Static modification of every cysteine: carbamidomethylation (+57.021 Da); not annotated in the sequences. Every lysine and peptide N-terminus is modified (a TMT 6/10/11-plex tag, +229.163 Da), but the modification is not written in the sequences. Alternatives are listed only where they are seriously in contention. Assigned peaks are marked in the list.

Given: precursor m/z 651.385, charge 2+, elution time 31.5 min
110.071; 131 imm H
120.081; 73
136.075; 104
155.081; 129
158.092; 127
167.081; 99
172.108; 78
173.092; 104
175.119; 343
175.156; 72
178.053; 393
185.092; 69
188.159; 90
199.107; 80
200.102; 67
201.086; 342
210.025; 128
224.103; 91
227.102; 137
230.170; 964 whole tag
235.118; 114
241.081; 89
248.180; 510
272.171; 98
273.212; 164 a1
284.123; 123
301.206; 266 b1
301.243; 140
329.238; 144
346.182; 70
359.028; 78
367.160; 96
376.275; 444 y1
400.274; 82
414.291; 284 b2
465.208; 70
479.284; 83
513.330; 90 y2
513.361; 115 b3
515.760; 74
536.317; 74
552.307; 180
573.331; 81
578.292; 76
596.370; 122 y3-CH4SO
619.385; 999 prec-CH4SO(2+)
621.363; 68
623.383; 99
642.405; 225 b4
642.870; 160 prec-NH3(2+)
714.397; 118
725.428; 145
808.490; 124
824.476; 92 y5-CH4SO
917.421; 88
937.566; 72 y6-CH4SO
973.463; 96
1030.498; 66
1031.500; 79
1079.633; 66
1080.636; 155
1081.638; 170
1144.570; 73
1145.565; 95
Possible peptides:
1. ALVEM(ox)HK - 0.99
Theoretical neutral mass: 1300.7579 Da; Bond coverage: 6 of 6; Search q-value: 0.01

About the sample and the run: Protease used: trypsin.